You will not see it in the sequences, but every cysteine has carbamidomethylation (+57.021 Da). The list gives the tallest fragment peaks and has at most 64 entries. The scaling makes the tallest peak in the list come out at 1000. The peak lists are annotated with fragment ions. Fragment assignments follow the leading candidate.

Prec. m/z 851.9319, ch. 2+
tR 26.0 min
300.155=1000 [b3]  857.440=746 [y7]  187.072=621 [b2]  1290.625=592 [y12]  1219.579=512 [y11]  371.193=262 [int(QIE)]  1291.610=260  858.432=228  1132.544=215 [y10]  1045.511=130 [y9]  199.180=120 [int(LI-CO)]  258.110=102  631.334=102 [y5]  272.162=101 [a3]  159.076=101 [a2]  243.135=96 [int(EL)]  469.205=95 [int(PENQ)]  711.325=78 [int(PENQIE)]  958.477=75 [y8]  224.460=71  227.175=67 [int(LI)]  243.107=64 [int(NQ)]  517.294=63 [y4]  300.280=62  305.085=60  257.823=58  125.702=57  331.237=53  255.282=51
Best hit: GELIASSSTPENQIEK
Match confidence: 0.99
Molecular formula: C71H119N19O29
Theoretical neutral mass: 1701.8421 Da
Error: +4.2 ppm
Bond coverage: 10 of 15
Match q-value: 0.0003
Species: Sordaria macrospora
Order not fixed by the main ion series: G1-E2, P10-E11, Q13-K16

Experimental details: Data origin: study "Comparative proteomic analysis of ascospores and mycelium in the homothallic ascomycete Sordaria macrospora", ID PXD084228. Taxonomy: Sordaria macrospora. Proteins were digested with trypsin. The peptide ions were fragmented by HCD; the mass spectrometer was Q Exactive HF.